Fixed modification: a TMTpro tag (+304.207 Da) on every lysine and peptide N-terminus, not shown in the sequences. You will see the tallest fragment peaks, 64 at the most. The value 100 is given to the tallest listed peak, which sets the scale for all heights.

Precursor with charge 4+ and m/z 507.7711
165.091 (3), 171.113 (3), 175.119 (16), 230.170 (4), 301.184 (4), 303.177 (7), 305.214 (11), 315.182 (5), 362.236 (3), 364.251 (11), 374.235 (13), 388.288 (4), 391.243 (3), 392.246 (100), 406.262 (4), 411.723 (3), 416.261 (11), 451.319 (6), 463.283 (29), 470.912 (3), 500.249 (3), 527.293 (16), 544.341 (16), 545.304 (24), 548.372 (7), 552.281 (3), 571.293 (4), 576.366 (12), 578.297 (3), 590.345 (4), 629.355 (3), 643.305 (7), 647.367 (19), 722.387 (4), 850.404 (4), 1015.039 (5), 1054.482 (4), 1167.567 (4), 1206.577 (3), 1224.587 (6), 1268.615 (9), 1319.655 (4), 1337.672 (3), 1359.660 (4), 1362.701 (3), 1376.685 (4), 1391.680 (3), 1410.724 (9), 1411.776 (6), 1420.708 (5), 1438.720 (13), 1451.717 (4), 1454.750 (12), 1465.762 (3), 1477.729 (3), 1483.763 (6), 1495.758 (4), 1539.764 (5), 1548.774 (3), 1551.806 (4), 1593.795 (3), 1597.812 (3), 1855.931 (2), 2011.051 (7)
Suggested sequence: SPTGLTLGSLVDEIQR with a calcium ion in place of two protons (+37.947 Da); the site is not settled (prob. 90%)
Protein: Peroxisomal bifunctional enzyme (Ehhadh, Q9DBM2) | Location: 68-83 | Protein's organism: Mus musculus | Observed mass: 2027.055 Da
Peak identities:
165.091 3 ?
171.113 3 int GL
175.119 16 y1
230.170 4 ?
301.184 4 ?
303.177 7 y2
305.214 11 intact tag
315.182 5 ?
362.236 3 ?
364.251 11 a1
374.235 13 ?
388.288 4 ?
391.243 3 ?
392.246 100 b1
406.262 4 ?
411.723 3 ?
416.261 11 y3
451.319 6 ?
463.283 29 ?
470.912 3 ?
500.249 3 ?
527.293 16 y4-H2O
544.341 16 ?
545.304 24 y4
548.372 7 ?
552.281 3 ?
571.293 4 ?
576.366 12 ?
578.297 3 ?
590.345 4 b3
629.355 3 b4-H2O
643.305 7 ?
647.367 19 b4
722.387 4 ?
850.404 4 ?
1015.039 5 ?
1054.482 4 y9
1167.567 4 y10
1206.577 3 ?
1224.587 6 ?
1268.615 9 y11
1319.655 4 ?
1337.672 3 ?
1359.660 4 ?
1362.701 3 ?
1376.685 4 ?
1391.680 3 ?
1410.724 9 ?
1411.776 6 ?
1420.708 5 y13-H2O
1438.720 13 y13
1451.717 4 ?
1454.750 12 ?
1465.762 3 b12-H2O
1477.729 3 ?
1483.763 6 b12
1495.758 4 ?
1539.764 5 y14
1548.774 3 ?
1551.806 4 ?
1593.795 3 ?
1597.812 3 ?
1855.931 2 ?
2011.051 7 ?

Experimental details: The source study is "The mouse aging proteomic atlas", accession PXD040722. This one is from Mus musculus. The sample: strain: C57BL/6J; genotype: wild type; mixed in run: ages 6, 15, 24 and 30 months. The proteins were cleaved with trypsin. The measurements were made on Orbitrap Fusion Lumos.